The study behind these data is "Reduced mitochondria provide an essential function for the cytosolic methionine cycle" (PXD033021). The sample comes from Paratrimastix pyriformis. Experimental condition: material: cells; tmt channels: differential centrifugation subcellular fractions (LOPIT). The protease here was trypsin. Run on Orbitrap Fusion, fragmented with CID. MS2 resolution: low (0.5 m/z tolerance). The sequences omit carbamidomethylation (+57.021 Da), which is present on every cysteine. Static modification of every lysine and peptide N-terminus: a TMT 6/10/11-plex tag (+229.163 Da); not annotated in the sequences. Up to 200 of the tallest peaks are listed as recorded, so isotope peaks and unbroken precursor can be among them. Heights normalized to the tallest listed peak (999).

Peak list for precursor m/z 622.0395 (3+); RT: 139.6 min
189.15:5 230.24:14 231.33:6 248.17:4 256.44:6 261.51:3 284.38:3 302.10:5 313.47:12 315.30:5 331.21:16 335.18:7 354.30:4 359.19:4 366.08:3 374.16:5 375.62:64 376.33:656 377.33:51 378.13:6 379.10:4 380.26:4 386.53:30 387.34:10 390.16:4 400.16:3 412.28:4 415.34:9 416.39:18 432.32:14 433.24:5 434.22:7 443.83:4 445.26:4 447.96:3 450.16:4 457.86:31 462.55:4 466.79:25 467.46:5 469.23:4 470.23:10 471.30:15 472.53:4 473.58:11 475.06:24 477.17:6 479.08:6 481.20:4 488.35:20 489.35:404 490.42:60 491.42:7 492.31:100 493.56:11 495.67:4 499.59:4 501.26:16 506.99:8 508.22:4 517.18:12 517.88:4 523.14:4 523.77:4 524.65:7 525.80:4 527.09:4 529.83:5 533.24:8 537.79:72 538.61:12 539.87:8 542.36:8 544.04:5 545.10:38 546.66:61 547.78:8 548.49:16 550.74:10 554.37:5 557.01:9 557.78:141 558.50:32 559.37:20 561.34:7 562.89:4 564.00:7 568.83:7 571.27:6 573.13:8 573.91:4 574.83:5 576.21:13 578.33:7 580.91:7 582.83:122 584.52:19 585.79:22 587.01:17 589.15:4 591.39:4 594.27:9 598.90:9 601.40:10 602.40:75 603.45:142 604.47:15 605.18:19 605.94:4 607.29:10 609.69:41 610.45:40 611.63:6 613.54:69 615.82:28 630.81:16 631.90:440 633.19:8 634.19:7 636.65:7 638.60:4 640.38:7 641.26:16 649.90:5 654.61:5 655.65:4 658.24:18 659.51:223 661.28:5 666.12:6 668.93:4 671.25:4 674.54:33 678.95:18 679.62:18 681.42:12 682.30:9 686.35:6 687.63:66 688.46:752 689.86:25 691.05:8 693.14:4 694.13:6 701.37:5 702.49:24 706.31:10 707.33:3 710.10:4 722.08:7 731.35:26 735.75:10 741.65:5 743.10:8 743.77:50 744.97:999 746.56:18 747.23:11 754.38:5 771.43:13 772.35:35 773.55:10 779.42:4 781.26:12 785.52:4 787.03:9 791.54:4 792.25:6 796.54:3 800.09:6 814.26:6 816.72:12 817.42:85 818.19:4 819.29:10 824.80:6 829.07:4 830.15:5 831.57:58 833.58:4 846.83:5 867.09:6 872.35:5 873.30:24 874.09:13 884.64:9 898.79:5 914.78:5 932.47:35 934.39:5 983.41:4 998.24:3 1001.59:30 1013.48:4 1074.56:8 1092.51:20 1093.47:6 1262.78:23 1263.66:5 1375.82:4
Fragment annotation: b11++ at 744.97, b10++ at 688.46, y1+ at 376.33, b9++ at 631.90, y2+ at 489.35, y4+ at 659.51, b8++ at 603.45, b2+ at 492.31, y3+ at 602.40, b7-H2O++ at 537.79, y2+ isotope at 490.42, b5+ at 831.57, y1+ isotope at 377.33, y5+ at 772.35, b4+ at 702.49, b9+ at 1262.78, b7+ at 1092.51, y5+ isotope at 773.55, b7+ isotope at 1093.47, b9+ isotope at 1263.66
Peptide: VYPLETCLGLLK (prob. 0.99)
Protein match: Adaptor protein complex 1/2 (AP-1/2) (PAPYR_2423, A0ABQ8UQC8); Residues: 851-862; Species: Paratrimastix pyriformis; Order not shown by the fragments: V1-Y2, P3-L4, T6-C7